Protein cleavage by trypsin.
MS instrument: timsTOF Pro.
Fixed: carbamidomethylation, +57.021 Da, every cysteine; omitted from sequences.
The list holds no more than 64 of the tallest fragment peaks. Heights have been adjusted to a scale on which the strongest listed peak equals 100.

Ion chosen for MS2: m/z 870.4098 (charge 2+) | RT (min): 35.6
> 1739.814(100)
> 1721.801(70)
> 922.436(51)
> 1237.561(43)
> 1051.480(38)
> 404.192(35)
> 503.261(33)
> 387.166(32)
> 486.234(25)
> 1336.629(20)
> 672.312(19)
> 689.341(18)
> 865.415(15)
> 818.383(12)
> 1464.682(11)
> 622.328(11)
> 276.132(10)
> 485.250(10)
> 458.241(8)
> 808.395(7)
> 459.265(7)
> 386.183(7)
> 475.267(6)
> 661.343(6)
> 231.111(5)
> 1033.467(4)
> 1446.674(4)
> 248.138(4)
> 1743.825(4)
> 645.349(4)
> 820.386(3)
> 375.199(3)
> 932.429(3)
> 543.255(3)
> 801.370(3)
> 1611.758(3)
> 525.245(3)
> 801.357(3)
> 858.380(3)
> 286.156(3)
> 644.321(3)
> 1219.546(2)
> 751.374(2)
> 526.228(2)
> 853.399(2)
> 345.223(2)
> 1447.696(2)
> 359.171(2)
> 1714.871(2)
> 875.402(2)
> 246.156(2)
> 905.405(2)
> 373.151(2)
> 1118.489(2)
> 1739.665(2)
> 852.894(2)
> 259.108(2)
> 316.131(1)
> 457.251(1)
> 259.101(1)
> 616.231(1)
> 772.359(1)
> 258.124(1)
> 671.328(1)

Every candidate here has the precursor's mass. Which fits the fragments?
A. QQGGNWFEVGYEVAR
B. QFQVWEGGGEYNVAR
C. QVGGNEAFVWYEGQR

B
Matched b and y ions: 3 for A, 21 for B and 1 for C.

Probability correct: 99%
Peak identities: 246.156 = y2 +AR, 345.223 = y3 +V, 459.265 = y4 +N, 622.328 = y5 +Y, 751.374 = y6 +E, 808.395 = y7 +G, 865.415 = y8 +G, 922.436 = y9 +G, 1051.480 = y10 +E, 1237.561 = y11 +W, 1336.629 = y12 +V, 1464.682 = y13 +Q, 1611.758 = y14 +F, 276.132 = b2 +QF, 404.192 = b3 +Q, 503.261 = b4 +V, 689.341 = b5 +W, 818.383 = b6 +E, 875.402 = b7 +G, 932.429 = b8 +G, 1118.489 = b10 +GE, 905.405 = y9-NH3, 1033.467 = y10-H2O, 1219.546 = y11-H2O, 1446.674 = y13-H2O, 258.124 = b2-H2O, 259.108 = b2-NH3, 386.183 = b3-H2O, 387.166 = b3-NH3, 485.250 = b4-H2O, 486.234 = b4-NH3, 671.328 = b5-H2O, 672.312 = b5-NH3, 801.357 = b6-NH3, 858.380 = b7-NH3, 248.138 = a2, 475.267 = a4, 661.343 = a5, 1739.814 = precursor, 286.156 = int(VW), 316.131 = int(WE), 373.151 = int(WEG), 375.199 = int(FQV), 543.255 = int(QVWE)